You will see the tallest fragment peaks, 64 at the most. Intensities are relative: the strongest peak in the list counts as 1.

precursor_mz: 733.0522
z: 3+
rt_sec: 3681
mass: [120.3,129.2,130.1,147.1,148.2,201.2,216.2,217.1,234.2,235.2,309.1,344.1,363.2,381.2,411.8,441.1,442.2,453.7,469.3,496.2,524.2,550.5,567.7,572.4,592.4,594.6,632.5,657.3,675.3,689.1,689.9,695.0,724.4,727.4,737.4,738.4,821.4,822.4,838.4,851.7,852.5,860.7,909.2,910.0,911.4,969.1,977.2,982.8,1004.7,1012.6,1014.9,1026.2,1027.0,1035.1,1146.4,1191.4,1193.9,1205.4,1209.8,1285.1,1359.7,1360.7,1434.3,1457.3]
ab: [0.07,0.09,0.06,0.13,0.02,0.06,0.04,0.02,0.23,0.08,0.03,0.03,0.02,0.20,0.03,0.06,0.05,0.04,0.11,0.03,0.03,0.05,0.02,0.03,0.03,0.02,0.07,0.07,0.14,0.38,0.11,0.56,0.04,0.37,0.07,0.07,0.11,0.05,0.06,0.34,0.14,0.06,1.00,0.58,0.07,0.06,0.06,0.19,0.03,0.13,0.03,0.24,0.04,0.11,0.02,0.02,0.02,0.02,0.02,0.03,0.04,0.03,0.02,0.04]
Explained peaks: {"b17 2+": 909.2, "y19 3+": 695.0, "b13 2+": 689.1, "precursor-H2O 3+": 727.4, "b16 2+": 851.7, "b19 2+": 1026.2, "y2": 234.2, "y3": 381.2, "b18 2+": 982.8, "y1": 147.1, "b8 2+": 469.3, "y7": 821.4, "y1-H2O": 129.2, "b12 2+": 632.5, "a2": 201.2, "y7 M+1": 822.4, "y2-H2O": 216.2, "y4": 496.2}
Candidates:
#1 DLPRIEGRPGATLPPMDFSK (99%)
Modified residues: none
Theoretical neutral mass: 2196.1361 Da
Mass error: -0.6 ppm
Explained intensity: 60%
Bond coverage: 8 of 19
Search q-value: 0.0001
Protein: Pyruvate carboxylase (pc.L, A0A974D4L2)
Residues: 970-989
Species: Xenopus laevis
Order not fixed by the main ion series: L2-R8, P9-T12, P14-M16

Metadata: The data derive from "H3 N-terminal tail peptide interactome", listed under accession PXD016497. Organism: Xenopus laevis. Conditions of this sample: material: egg extract; extract: biotinylated H3.3 N-terminal tail peptide pull-down, streptavidin beads. Cleavage enzyme: trypsin. Run on Orbitrap Fusion, fragmented with HCD. MS2 resolution: low (0.5 m/z tolerance).